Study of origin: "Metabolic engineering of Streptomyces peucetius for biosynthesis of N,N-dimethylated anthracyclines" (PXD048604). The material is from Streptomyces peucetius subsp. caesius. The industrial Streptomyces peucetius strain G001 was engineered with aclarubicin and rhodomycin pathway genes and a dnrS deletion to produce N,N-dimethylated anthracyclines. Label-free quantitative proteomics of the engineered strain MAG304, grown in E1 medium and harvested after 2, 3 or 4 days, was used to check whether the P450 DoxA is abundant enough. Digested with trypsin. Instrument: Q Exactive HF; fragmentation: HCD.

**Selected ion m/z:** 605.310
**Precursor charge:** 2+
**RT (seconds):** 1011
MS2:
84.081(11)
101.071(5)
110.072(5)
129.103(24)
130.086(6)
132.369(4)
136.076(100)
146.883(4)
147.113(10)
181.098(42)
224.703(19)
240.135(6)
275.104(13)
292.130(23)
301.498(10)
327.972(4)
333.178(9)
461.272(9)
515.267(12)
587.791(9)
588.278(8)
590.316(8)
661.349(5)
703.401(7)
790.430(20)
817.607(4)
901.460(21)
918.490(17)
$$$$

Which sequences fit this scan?
1. YQQSLEKGEK, 99%

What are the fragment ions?
* 147.11 = y1
* 333.18 = y3
* 461.27 = y4
* 590.32 = y5
* 703.40 = y6
* 790.43 = y7
* 918.49 = y8
* 292.13 = b2
* 129.10 = y1-H2O
* 130.09 = y1-NH3
* 901.46 = y8-NH3
* 515.27 = y9-NH3^2
* 275.10 = b2-NH3
* 84.08 = K-NH3 immonium
* 101.07 = Q immonium
* 136.08 = Y immonium

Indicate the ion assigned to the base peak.
mz=136.076; ion=Y immonium; description=the immonium ion of tyrosine

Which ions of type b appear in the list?
b2.